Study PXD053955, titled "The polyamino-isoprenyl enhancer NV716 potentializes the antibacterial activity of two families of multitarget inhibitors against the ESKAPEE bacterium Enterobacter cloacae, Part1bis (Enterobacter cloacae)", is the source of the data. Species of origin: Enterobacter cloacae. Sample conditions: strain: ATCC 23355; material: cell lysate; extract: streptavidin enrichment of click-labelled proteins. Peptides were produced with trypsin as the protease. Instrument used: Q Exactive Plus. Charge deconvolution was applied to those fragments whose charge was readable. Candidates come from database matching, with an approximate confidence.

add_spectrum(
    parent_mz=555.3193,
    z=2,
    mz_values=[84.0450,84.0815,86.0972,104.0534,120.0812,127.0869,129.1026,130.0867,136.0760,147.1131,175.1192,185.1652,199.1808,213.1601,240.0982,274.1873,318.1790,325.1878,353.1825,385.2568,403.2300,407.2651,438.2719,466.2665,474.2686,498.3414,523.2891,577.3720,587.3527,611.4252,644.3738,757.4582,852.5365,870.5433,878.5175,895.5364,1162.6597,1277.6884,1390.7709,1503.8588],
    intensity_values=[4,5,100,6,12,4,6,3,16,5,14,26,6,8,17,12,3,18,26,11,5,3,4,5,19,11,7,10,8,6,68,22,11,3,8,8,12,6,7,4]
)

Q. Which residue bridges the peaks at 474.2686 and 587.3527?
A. A residue mass of 113.0841, that of leucine or isoleucine (L/I), matches the observed gap of 113.0841.

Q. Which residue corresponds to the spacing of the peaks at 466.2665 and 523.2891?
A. The match is glycine (G): gap 57.0226, residue mass 57.0215.

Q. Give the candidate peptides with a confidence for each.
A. [-17.0265]-QQIIGLAEVR (almost certain)

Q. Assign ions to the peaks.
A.
84.0450  a1
86.0972  imm(L/I)
175.1192  y1
240.0982  b2
274.1873  y2
325.1878  a3
353.1825  b3
403.2300  y3
438.2719  a4
466.2665  b4
474.2686  y4
523.2891  b5
587.3527  y5
644.3738  y6
757.4582  y7
852.5365  y8-H2O
870.5433  y8

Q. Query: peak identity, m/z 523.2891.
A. m/z 523.2891 is identified as b5, representing the first 5 residues (QQIIG), charge 1+.

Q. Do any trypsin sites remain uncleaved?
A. No missed sites.

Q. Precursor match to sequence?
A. From the calculated m/z, 555.3193, an error of 0.0 ppm follows.